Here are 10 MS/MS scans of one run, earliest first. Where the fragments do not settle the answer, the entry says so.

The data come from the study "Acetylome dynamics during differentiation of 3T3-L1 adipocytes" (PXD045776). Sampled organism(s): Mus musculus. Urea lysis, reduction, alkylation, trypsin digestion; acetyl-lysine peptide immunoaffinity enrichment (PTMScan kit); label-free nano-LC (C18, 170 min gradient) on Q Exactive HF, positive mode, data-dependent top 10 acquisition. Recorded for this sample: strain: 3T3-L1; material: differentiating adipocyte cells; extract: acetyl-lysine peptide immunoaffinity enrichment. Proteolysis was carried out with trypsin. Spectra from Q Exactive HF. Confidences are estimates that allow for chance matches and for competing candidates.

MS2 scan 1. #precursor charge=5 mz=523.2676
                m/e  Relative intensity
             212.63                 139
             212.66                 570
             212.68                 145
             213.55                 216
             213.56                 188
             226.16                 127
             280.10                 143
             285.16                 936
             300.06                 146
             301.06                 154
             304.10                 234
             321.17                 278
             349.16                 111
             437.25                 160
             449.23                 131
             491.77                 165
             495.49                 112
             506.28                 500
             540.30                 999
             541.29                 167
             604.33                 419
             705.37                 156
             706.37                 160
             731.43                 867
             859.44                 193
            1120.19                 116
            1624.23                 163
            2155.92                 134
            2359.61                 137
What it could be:
  GGK[+42.0106]MPGGPKPGGGPGMGAPGGHPKPPHR	55%
  other	45%
Identified fragments: y(4) (506.28) | y(6) (731.43) | y(9)(2+) (491.77) | y(10)(2+) (540.30) | y(12)(2+) (604.33) | b(3) (285.16) | int(PK) (226.16) | int(PGGH) (349.16) | int(PGGPK) (437.25)

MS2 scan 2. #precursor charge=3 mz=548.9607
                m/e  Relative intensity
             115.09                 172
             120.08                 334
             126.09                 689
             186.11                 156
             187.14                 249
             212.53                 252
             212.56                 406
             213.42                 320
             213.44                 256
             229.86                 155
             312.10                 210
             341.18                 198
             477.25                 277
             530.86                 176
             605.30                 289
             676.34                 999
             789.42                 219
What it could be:
  AAQNISK[+42.0106]TIATSQNR	60%
  other	40%
Identified fragments: y(5) (605.30) | y(6) (676.34) | y(7) (789.42) | a(2) (115.09) | K(ac)-NH3 immonium (126.09)

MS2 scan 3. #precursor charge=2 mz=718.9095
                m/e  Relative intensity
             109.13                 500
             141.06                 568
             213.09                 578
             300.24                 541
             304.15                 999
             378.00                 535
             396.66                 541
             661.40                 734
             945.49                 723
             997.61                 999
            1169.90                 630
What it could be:
  DPLNPIKQDVK[+42.0106]K	45%
  DPLNPIK[+42.0106]QDVKK	35%
  DPLNPIKQDVKK[+42.0106]	5%
The fragments leave the site open.
Identified fragments, assuming the first: y(8) (997.61) | y(11)(2+) (661.40) | b(2) (213.09)

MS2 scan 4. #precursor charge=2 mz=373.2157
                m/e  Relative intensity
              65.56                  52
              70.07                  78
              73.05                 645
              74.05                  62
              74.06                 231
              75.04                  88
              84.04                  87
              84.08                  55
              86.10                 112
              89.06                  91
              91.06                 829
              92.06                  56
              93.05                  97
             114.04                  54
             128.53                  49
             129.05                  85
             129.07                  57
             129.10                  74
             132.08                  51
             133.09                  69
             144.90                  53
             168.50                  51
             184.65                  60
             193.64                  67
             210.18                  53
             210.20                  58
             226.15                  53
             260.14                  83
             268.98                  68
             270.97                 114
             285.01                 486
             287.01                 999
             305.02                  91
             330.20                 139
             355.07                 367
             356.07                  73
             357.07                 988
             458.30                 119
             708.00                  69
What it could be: unknown

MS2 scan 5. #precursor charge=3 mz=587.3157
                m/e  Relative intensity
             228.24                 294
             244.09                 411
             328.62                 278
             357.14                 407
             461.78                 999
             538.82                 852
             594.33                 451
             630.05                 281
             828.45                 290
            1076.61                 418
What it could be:
  [+42.0106]-AENVVEPGPPSAK[+42.0106]RPK	55%
  other	45%
Identified fragments: y(8)(2+) (461.78) | y(10) (1076.61) | y(10)(2+) (538.82) | b(3) (357.14) | y(11)-H2O(2+) (594.33) | int(EN) (244.09)

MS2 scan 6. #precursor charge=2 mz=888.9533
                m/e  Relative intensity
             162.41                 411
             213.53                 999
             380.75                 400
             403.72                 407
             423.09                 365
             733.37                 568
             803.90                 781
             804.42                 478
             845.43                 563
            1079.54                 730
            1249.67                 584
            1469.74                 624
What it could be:
  IGHGYK[+42.0106]YAIGSLNEGR	90%
Modified residues: acetylation on K6
Formula: C79H121N23O24
Bond coverage: 5 of 15
Order not shown by the fragments: I1-G2, G4-Y5, Y7-A8, I9-R16
Identified fragments: y(8) (845.43) | y(10) (1079.54) | y(11) (1249.67) | y(13) (1469.74) | y(14)(2+) (803.90)

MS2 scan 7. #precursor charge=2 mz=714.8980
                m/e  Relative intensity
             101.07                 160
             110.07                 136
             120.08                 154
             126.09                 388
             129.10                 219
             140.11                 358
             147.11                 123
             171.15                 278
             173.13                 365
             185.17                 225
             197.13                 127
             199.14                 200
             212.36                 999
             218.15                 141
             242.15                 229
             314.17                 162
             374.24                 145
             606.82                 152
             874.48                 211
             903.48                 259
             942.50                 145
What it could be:
  VVQDLC[+57.0215]K[+42.0106]VAGVAK	90%
Modified residues: carbamidomethylation on C6 and acetylation on K7
Formula: C62H109N17O19S
Bond coverage: 5 of 12
Order not shown by the fragments: Q3-L5, C6-A9, G10-V11
Identified fragments: y(1) (147.11) | y(2) (218.15) | y(4) (374.24) | y(8) (874.48) | b(2) (199.14) | y(1)-H2O (129.10) | y(11)-H2O(2+) (606.82) | a(2) (171.15) | Q immonium (101.07) | K(ac)-NH3 immonium (126.09)

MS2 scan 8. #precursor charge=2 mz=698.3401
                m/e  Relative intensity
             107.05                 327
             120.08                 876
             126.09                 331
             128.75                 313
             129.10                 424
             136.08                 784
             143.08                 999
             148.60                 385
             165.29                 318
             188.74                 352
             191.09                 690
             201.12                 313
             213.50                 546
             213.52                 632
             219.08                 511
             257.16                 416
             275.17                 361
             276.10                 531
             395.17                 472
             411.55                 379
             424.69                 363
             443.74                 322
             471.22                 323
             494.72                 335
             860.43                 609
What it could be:
  SMGFIGHYLDQK	65%
  other	35%
Identified fragments: y(2) (275.17) | y(7) (860.43) | b(2) (219.08) | b(3) (276.10) | y(1)-H2O (129.10) | y(2)-H2O (257.16) | a(2) (191.09) | F immonium (120.08) | Y immonium (136.08)

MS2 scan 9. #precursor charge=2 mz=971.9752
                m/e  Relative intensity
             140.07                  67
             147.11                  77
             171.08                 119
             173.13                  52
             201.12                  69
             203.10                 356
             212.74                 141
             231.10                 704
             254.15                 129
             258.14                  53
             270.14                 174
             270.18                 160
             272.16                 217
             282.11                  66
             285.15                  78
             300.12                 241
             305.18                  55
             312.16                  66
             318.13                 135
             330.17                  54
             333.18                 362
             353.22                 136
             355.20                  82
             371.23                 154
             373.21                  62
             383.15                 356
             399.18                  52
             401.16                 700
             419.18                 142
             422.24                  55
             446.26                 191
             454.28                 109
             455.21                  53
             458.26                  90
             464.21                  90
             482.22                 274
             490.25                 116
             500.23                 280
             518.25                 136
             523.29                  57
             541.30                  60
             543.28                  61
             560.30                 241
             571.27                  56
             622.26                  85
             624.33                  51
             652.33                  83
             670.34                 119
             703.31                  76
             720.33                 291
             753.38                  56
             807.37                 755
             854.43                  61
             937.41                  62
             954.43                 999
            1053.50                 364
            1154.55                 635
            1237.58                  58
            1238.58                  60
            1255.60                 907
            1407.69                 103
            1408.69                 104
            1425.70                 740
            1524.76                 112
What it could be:
  TESTVK[+42.0106]TTVFSC[+57.0215]NLGEK	99%
Modified residues: acetylation on K6 and carbamidomethylation on C12
Formula: C82H135N21O31S
Bond coverage: 14 of 16
Order not shown by the fragments: T1-E2, G15-E16
Identified fragments: y(1) (147.11) | y(3) (333.18) | y(4) (446.26) | y(5) (560.30) | y(6) (720.33) | y(7) (807.37) | y(8) (954.43) | y(9) (1053.50) | y(10) (1154.55) | y(11) (1255.60) | y(12) (1425.70) | b(2) (231.10) | b(3) (318.13) | b(4) (419.18) | b(5) (518.25) | y(2)-H2O (258.14) | y(5)-NH3 (543.28) | y(6)-NH3 (703.31) | y(8)-NH3 (937.41) | y(11)-H2O (1237.58) | y(11)-NH3 (1238.58) | y(12)-H2O (1407.69) | y(12)-NH3 (1408.69) | b(3)-H2O (300.12) | b(4)-H2O (401.16) | b(6)-H2O (670.34) | a(2) (203.10) | a(5) (490.25) | int(TV-CO) (173.13) | int(TV) (201.12) | int(K[+42.0106]T-H2O) (254.15) | int(VK[+42.0106]) (270.18) | int(K[+42.0106]T) (272.16) | int(K[+42.0106]TT-H2O) (355.20) | int(K[+42.0106]TT) (373.21) | int(STVK[+42.0106]) (458.26)

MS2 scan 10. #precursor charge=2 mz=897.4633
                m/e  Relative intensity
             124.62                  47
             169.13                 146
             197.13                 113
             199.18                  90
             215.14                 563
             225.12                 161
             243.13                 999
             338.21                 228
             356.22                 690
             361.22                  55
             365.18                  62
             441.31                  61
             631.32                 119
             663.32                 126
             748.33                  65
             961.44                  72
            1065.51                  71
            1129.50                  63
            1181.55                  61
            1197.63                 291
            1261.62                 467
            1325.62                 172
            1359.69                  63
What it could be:
  EILIPVFK[+42.0106]NM[+15.9949]ADAM[+15.9949]K	85%
  EILIPVFKNM[+15.9949]ADAM[+15.9949]K[+42.0106]	5%
The fragments leave the site open.
Modified residues: acetylation on K8, oxidation on M10 and oxidation on M14
Formula: C80H132N18O24S2
Bond coverage: 5 of 14
Order not shown by the fragments: E1-I2, P5-V6, F7-D12, A13-K15
Identified fragments, assuming the first: y(3) (365.18) | y(9) (1129.50) | y(11) (1325.62) | y(11)(2+) (663.32) | b(2) (243.13) | b(3) (356.22) | y(7)-CH4SO (748.33) | y(11)-CH4SO (1261.62) | y(11)-CH4SO(2+) (631.32) | b(2)-H2O (225.12) | b(3)-H2O (338.21) | a(2) (215.14) | int(PV-CO) (169.13) | int(PV) (197.13)